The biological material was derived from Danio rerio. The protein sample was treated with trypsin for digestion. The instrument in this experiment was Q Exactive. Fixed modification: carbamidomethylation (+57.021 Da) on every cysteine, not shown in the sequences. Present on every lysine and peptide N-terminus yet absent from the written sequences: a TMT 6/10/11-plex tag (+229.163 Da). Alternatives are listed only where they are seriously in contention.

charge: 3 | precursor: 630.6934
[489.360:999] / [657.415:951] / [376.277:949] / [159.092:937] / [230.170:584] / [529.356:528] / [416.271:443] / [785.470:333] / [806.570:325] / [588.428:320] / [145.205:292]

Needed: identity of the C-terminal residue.
Lysine, symbol K.

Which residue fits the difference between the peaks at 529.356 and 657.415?
Taking the difference yields 128.059, in agreement with glutamine (Q), residue mass 128.059.

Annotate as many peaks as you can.
* 376.277 = y(1) +K
* 489.360 = y(2) +L
* 588.428 = y(3) +V
* 416.271 = b(2) +SV
* 529.356 = b(3) +L
* 657.415 = b(4) +Q
* 785.470 = b(5) +Q
* 159.092 = immonium W
* 230.170 = tag ion

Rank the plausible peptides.
SVLQQWESDVLK
Assignment confidence: 99%

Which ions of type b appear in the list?
b2, b3, b4 and b5.